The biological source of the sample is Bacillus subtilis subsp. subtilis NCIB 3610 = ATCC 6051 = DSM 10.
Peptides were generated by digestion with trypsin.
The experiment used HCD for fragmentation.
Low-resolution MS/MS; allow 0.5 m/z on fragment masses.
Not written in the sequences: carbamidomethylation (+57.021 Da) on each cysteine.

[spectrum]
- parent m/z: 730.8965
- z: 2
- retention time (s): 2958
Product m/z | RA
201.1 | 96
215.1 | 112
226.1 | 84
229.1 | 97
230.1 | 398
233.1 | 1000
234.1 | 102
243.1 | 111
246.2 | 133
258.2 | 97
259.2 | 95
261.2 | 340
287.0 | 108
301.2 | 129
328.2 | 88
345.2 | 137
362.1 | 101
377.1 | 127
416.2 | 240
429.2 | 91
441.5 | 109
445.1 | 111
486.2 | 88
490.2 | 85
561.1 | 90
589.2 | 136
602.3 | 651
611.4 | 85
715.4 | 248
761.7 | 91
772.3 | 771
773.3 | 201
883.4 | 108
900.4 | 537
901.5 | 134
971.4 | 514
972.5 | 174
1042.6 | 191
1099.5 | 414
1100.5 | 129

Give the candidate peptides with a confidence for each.
FITGAAQGIGEAVAR (confidence 0.99)

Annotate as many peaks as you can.
y2-NH3 229.1; a2 233.1; b2-H2O 243.1; y2 246.2; b2 261.2; y3-NH3 328.2; y3 345.2; b3 362.1; y4 416.2; y10^2 486.2; b5 490.2; b6 561.1; y6 602.3; y7 715.4; y8 772.3; y8 iso1 773.3; y9-NH3 883.4; y9 900.4; y9 iso1 901.5; y10 971.4; y10 iso1 972.5; y11 1042.6; y12 1099.5; y12 iso1 1100.5